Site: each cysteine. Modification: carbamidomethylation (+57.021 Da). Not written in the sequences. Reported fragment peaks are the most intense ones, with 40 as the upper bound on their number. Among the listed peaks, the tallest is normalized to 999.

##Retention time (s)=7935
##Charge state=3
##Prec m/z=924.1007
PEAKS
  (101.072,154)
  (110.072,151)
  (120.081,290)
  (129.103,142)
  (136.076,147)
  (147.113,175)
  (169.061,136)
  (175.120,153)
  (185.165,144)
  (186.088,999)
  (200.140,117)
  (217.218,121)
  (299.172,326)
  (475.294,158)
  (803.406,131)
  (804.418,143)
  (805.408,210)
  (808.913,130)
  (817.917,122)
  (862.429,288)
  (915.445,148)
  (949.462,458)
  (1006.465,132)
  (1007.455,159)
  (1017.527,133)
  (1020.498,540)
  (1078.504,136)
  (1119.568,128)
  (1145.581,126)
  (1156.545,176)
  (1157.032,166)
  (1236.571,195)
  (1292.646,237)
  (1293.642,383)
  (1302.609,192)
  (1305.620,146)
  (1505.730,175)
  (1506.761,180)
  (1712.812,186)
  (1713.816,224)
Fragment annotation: y1 147.113, y4 475.294, y7 805.408, y8 862.429, y9 949.462, y10 1020.498, y11 1119.568, y16 1712.812, y21^2 1156.545, y22^2 1236.571, b2 186.088, b3 299.172, y1-H2O 129.103, b2-NH3 169.061, imm(Q) 101.072, imm(H) 110.072, imm(F) 120.081, imm(Y) 136.076, y16 isotope 1713.816
Candidates:
- ANICSLDFHPYGEFVASGSQDTNIK (prob. 90%)
Molecular formula: C121H180N32O41S
Monoisotopic mass: 2769.2704 Da
Bond coverage: 11 of 24
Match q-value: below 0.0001
Protein: Katanin p80 WD40 repeat-containing subunit B1 (KATNB1, Q9BVA0)
Position in protein: 106-130
Neutral mass: 2769.280 Da

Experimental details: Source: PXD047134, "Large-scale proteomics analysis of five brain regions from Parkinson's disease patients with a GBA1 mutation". Derived from Homo sapiens. Recorded for this sample: material: brain tissue; clinical group: idiopathic Parkinson's disease. Digestion: trypsin. Fragmentation was carried out by HCD, with Q Exactive HF as the instrument.